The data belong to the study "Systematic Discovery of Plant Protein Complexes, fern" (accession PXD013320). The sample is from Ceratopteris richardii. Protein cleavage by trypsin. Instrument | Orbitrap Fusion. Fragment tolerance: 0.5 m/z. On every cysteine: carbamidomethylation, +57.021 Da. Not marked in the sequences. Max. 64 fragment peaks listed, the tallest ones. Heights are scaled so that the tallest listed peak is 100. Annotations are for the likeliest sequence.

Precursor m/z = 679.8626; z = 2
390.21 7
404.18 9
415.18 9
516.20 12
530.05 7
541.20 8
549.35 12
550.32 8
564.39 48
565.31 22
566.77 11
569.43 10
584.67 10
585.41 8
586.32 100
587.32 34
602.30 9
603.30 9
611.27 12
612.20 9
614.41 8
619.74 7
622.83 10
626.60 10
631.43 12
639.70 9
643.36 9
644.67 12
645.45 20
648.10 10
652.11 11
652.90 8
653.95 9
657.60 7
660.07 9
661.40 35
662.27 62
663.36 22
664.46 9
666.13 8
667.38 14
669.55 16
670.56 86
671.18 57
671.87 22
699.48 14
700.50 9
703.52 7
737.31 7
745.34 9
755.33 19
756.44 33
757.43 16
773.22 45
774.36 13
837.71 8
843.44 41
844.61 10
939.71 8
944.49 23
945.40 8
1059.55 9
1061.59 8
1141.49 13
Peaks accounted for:
390.21 → y4
586.32 → y6
699.48 → y7
756.44 → y8
843.44 → y9
944.49 → y10
1059.55 → y11
415.18 → b4
516.20 → b5
773.22 → b8
1141.49 → b12
755.33 → b8-18
745.34 → a8
670.56 → precursor-18^2
587.32 → y6 13C
757.43 → y8 13C
774.36 → b8 13C
844.61 → y9 13C
945.40 → y10 13C
Candidate sequences:
1. LGEDTSGIPVATAK	99%
Elemental formula: C58H99N15O22
Monoisotopic mass: 1357.7089 Da
Measured neutral mass: 1357.711 Da
Residues whose order the peaks leave open: L1-E3, P9-V10, A11-T12, A13-K14